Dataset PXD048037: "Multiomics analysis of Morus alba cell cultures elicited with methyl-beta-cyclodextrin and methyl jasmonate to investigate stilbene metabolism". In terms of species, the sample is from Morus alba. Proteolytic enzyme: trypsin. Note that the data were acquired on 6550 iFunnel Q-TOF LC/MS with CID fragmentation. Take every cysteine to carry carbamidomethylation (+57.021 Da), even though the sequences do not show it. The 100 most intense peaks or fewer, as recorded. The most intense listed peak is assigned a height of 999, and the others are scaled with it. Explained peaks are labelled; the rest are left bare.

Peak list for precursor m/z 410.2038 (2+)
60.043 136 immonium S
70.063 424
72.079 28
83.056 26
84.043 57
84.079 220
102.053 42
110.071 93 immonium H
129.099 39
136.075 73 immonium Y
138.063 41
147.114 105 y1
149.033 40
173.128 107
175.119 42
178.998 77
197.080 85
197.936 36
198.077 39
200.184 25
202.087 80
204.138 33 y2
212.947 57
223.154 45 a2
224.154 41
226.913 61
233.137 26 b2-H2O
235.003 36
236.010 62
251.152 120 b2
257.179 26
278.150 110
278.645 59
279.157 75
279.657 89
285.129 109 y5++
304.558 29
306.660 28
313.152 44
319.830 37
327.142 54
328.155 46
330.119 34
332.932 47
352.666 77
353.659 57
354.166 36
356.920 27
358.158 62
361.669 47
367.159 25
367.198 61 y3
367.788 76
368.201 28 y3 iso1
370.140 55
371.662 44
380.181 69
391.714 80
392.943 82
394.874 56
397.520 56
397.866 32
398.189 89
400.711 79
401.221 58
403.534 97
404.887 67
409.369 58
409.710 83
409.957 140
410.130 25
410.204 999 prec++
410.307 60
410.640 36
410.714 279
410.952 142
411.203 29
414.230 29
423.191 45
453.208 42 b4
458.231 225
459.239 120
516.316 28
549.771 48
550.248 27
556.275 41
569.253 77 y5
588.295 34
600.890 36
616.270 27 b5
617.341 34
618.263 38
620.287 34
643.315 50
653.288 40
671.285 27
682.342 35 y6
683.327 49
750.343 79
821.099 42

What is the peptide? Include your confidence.
1) HISDYGK 0.90

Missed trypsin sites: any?
No missed sites.